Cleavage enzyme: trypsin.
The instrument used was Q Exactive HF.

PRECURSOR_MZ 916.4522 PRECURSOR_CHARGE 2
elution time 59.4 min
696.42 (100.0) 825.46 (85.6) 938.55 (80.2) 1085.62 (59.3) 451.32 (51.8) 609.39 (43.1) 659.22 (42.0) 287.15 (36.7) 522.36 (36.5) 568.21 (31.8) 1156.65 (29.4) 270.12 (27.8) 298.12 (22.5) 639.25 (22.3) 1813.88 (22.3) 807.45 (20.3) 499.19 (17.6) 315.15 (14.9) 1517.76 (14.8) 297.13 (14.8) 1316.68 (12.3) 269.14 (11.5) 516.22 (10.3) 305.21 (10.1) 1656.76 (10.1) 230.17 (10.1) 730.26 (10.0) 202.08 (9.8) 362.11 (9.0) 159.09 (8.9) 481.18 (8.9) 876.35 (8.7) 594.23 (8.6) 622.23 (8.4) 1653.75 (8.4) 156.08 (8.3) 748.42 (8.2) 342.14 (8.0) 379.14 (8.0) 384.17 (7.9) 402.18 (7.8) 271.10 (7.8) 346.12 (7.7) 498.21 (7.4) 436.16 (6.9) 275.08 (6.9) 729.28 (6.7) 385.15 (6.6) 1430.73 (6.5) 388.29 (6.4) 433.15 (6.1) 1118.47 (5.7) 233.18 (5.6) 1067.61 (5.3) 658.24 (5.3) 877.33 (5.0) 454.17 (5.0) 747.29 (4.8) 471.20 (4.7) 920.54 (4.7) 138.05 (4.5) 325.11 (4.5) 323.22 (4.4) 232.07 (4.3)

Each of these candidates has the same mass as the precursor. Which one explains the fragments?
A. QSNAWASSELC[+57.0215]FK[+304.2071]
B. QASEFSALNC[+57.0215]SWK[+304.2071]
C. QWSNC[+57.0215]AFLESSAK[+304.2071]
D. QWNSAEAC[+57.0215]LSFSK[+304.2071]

Chosen: C (QWSNC[+57.0215]AFLESSAK[+304.2071]).

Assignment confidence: 99%
Assignments: immonium W = 159.09 | internal SN = 202.08 | internal C[+57.0215]A = 232.07 | internal NC[+57.0215] = 275.08 | a2 = 287.15 | b2-H2O = 297.13 | b2-NH3 = 298.12 | intact tag = 305.21 | b2 = 315.15 | internal NC[+57.0215]A = 346.12 | internal SNC[+57.0215] = 362.11 | internal C[+57.0215]AF = 379.14 | b3-H2O = 384.17 | b3-NH3 = 385.15 | b3 = 402.18 | internal SNC[+57.0215]A = 433.15 | y1 = 451.32 | b4-H2O = 498.21 | b4-NH3 = 499.19 | b4 = 516.22 | y2 = 522.36 | y3 = 609.39 | b5-H2O = 658.24 | b5-NH3 = 659.22 | y4 = 696.42 | b6-H2O = 729.28 | b6-NH3 = 730.26 | b6 = 747.29 | y5-H2O = 807.45 | y5 = 825.46 | b7-H2O = 876.35 | b7-NH3 = 877.33 | y6-H2O = 920.54 | y6 = 938.55 | y7-H2O = 1067.61 | y7 = 1085.62 | b9-H2O = 1118.47 | y8 = 1156.65 | y9 = 1316.68 | y10 = 1430.73 | y11 = 1517.76